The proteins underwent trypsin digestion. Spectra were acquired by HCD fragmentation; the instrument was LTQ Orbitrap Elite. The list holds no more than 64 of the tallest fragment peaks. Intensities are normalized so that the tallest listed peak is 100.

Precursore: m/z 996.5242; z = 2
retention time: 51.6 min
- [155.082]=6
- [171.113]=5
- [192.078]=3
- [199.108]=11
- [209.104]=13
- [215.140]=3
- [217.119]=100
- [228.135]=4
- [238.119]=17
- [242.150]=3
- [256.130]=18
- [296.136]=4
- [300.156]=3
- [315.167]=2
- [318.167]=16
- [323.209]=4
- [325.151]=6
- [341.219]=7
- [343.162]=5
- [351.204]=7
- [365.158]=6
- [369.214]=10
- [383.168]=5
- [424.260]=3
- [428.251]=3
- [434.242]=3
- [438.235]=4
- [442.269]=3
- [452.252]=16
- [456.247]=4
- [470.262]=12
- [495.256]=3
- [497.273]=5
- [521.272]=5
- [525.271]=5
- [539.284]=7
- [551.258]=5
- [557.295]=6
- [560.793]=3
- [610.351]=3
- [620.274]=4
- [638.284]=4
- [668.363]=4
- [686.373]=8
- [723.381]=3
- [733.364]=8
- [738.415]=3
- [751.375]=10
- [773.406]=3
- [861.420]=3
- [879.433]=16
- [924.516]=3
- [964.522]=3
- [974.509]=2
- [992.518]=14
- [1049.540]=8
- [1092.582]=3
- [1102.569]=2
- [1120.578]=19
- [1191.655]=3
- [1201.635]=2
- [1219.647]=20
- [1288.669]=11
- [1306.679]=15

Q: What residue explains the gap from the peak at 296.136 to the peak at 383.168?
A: The observed gap, 87.032, agrees with the residue mass of serine (S), 87.032.

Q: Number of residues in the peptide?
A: Length: 21 residues.

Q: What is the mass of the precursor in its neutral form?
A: 1991.034 Da = 2 × (m/z − 1.00728).

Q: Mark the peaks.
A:
- internal PG, 155.082
- internal LG, 171.113
- y2-H2O, 199.108
- b2, 209.104
- internal TL, 215.140
- y2, 217.119
- internal GAV, 228.135
- internal SPA-H2O, 238.119
- internal LQ, 242.150
- internal SPA, 256.130
- b3, 296.136
- y3-H2O, 300.156
- internal GAVS, 315.167
- y3, 318.167
- internal LGAV, 341.219
- internal SSPA, 343.162
- b4-H2O, 365.158
- internal PASL, 369.214
- b4, 383.168
- internal SLQL, 442.269
- internal PGTLT, 470.262
- internal PASLQ, 497.273
- b11++, 525.271
- b6, 551.258
- b12++, 560.793
- b7-H2O, 620.274
- b7, 638.284
- y7-H2O, 668.363
- y7, 686.373
- a8, 723.381
- b8-H2O, 733.364
- b8, 751.375
- y8, 773.406
- b9-H2O, 861.420
- b9, 879.433
- a10, 964.522
- b10-H2O, 974.509
- b10, 992.518
- b11, 1049.540
- a12, 1092.582
- b12-H2O, 1102.569
- b12, 1120.578
- a13, 1191.655
- b13-H2O, 1201.635
- b13, 1219.647
- b14-H2O, 1288.669
- b14, 1306.679

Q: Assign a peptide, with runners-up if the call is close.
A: AHSSPASLQLGAVSPGTLTPT
Confidence: high
Other candidates: none close

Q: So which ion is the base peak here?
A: You are looking at y2 at m/z 217.119, which corresponds to the last 2 residues (PT), charge 1+.

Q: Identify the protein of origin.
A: Transcriptional coactivator YAP1 (YAP1, P46937), residues 125 to 145.

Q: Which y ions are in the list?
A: y2, y3, y7 and y8.

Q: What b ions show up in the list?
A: b2, b3, b4, b6, b7, b8, b9, b10, b11, b12, b13 and b14.